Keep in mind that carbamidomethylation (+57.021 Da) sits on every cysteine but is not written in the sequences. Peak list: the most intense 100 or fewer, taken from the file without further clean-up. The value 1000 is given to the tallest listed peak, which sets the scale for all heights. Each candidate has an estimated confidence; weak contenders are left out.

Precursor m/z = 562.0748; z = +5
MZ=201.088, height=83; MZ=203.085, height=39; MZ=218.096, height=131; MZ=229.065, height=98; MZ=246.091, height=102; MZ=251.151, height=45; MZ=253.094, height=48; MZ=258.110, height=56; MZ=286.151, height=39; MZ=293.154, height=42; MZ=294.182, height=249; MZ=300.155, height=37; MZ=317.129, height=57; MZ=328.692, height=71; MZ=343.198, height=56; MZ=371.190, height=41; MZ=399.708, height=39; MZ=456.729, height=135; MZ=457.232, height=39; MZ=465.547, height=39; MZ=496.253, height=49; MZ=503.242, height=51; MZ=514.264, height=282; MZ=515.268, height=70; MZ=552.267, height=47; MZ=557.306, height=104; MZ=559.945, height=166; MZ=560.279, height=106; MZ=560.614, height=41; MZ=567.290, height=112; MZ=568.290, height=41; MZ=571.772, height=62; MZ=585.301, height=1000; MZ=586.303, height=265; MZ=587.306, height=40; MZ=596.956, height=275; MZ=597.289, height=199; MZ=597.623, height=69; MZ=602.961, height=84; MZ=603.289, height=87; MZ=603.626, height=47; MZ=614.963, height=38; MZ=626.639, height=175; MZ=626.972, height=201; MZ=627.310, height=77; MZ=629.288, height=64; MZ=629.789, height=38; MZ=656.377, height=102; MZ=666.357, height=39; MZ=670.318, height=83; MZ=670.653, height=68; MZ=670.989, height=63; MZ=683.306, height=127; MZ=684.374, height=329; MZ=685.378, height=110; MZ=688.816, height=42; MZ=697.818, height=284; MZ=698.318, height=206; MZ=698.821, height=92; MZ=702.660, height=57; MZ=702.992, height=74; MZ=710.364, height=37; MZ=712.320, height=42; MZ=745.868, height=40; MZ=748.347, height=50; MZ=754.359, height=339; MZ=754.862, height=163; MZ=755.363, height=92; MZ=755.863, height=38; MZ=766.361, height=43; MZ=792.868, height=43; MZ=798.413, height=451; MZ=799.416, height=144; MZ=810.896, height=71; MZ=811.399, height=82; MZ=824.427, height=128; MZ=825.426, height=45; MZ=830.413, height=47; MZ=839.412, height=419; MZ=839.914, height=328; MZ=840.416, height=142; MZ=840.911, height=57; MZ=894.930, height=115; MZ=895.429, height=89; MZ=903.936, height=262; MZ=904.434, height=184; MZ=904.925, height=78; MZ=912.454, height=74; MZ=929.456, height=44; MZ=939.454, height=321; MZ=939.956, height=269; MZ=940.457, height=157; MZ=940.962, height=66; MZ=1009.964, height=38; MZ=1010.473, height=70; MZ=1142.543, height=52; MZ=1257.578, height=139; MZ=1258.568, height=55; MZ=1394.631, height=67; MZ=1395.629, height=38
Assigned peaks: y2+ = 294.182, y4+ = 552.267, y5+ = 683.306, y6+ = 811.399, y7+ = 912.454, y7++ = 456.729, y9+ = 1142.543, y9++ = 571.772, y10+ = 1257.578, y10++ = 629.288, y11+ = 1394.631, y11++ = 697.818, y11+++ = 465.547, y12++ = 754.359, y12+++ = 503.242, y13++ = 810.896, y14++ = 839.412, y14+++ = 559.945, y15++ = 903.936, y15+++ = 602.961, y16++ = 939.454, y16+++ = 626.639, y17+++ = 670.318, b2+ = 286.151, b4+ = 514.264, b5+ = 585.301, b5++ = 293.154, b6+ = 684.374, b7+ = 798.413, b7++ = 399.708, b8+ = 929.456, y11-H2O++ = 688.816, y14-H2O++ = 830.413, y15-H2O++ = 894.930, b4-H2O+ = 496.253, b5-H2O+ = 567.290, b6-H2O+ = 666.357, a5+ = 557.306, a6+ = 656.377, EA internal = 201.088, MA internal = 203.085, NM-CO internal = 218.096, NM internal = 246.091, IH internal = 251.151, HD internal = 253.094, AEG internal = 258.110, VEA internal = 300.155, NMA internal = 317.129, y7++ isotope = 457.232, b4+ isotope = 515.268, y14+++ isotope = 560.279, y14+++ 2nd isotope = 560.614, b5-H2O+ isotope = 568.290, b5+ isotope = 586.303, b5+ 2nd isotope = 587.306, y16+++ isotope = 626.972, y16+++ 2nd isotope = 627.310, y10++ isotope = 629.789, y17+++ isotope = 670.653, y17+++ 2nd isotope = 670.989, b6+ isotope = 685.378, y11++ isotope = 698.318, y11++ 2nd isotope = 698.821, y12++ isotope = 754.862, y12++ 2nd isotope = 755.363, y12++ 3rd isotope = 755.863, b7+ isotope = 799.416, y14++ isotope = 839.914, y14++ 2nd isotope = 840.416, y14++ 3rd isotope = 840.911, y15-H2O++ isotope = 895.429, y15++ isotope = 904.434, y16++ isotope = 939.956, y16++ 2nd isotope = 940.457, y16++ 3rd isotope = 940.962, y11+ isotope = 1395.629
First choice: ERVEAVNMAEGIIHDTETKMEEFK
Estimated confidence: almost certain, 99%
Competing matches: none found
Calculated mass: 2805.3313 Da | Intensity explained: 85% | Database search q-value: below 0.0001 | Protein: Stress-70 protein, mitochondrial (Hspa9, P38647) | Taxon: Mus musculus

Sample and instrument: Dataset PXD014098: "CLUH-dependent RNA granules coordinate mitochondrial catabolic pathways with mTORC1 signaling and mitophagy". Taxon: Mus musculus. Proteins extracted in 4% SDS, acetone precipitated, reduced/alkylated, LysC/trypsin digested, SDB-RPS StageTip desalted; Easy nLC 1000 with 50 cm C18 column, 240 min gradient, Q Exactive Plus DDA top10 HCD; MaxQuant LFQ. The sample: material: primary hepatocytes; genotype: liver-specific Cluh knockout. The proteins underwent trypsin digestion. Fragmented by HCD.